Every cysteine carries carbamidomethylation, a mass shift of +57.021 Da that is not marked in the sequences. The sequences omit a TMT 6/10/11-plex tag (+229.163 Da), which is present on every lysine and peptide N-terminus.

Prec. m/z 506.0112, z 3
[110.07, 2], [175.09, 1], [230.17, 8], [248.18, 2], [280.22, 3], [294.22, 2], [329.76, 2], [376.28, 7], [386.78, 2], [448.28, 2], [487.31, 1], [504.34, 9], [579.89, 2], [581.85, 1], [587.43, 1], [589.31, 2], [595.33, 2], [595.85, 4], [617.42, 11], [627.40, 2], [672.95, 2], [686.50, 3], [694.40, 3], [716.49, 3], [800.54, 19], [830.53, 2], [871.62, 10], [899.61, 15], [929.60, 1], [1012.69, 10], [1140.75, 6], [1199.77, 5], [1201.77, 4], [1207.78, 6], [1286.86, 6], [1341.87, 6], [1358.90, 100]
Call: KVNVLQK
Posterior probability: 99%
Calculated mass: 1515.0117 Da
Precursor mass error: +0.1 ppm
Explained intensity: 41%
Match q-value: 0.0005
From protein: ELKS/Rab6-interacting/CAST family member 1 (Erc1, Q99MI1)
Protein positions: 572-578
Fragment ions: cleaved tag (230.17), b1++ (294.22), y1 (376.28), y2-NH3 (487.31), y2 (504.34), b1 (587.43), y3 (617.42), b2 (686.50), y4 (716.49), b3 (800.54), y5 (830.53), a4 (871.62), b4 (899.61), y6 (929.60), b5 (1012.69), b6 (1140.75)

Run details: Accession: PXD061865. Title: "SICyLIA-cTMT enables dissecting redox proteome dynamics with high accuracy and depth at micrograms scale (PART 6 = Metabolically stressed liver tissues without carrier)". The sample was taken from Mus musculus. Sample details: strain: C57BL/6J background; material: liver; tmt channels: wild type and ob/ob mouse livers. Enzymatic digestion was performed using trypsin. Instrument used: Orbitrap Fusion Lumos. Fragment peaks have been charge-reduced to 1+ wherever their charge could be determined.